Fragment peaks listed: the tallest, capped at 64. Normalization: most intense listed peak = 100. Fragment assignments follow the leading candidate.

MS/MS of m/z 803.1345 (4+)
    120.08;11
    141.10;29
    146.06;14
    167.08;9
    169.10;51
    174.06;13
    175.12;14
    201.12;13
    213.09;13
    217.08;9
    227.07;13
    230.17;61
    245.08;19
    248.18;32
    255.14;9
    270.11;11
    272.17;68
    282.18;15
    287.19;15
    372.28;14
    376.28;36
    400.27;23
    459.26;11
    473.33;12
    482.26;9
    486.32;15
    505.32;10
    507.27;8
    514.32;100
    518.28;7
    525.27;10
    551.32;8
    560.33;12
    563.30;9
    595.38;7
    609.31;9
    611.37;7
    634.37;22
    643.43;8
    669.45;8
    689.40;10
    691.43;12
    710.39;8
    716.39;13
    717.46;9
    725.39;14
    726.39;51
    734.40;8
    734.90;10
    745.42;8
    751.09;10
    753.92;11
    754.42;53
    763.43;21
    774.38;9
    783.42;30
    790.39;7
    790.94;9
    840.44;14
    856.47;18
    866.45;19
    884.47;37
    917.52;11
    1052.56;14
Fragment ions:
514.32  b(3)
272.17  y(2)
230.17  intact tag
726.39  b(5)
884.47  b(7)
783.42  b(6)
400.27  b(2)
866.45  b(7)-H2O
856.47  a(7)
282.18  int PAL
287.19  b(1)
486.32  a(3)
1052.56  b(9)
372.28  a(2)
175.12  y(1)
270.11  int PDG
120.08  immonium F
525.27  y(5)-H3PO4
609.31  y(9)-H3PO4²⁺
255.14  y(2)-NH3
611.37  b(4)
Putative IDs:
1) [TMT6plex]-GLNPDGTPALSTLGGFS[Phospho]PAS[Phospho]K[TMT6plex]PSS[Phospho]PR (confidence 0.45)
2) [TMT6plex]-GLNPDGTPALSTLGGFS[Phospho]PASK[TMT6plex]PS[Phospho]S[Phospho]PR (confidence 0.10)
3) [TMT6plex]-GLNPDGTPALSTLGGFS[Phospho]PAS[Phospho]K[TMT6plex]PS[Phospho]SPR (confidence 0.05)
4) [TMT6plex]-GLNPDGTPALS[Phospho]TLGGFSPAS[Phospho]K[TMT6plex]PSS[Phospho]PR (confidence 0.05)
The peaks do not settle the modification site.
Observed mass: 3208.509 Da

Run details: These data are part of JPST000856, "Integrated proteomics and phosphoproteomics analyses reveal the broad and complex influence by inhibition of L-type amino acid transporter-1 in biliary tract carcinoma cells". The sample is from Homo sapiens. Sample conditions: strain: HuCCT1; material: biliary tract cancer cells; extract: IMAC phosphopeptide enrichment. Enzymatic digestion was performed using trypsin. Instrument of acquisition: Q Exactive.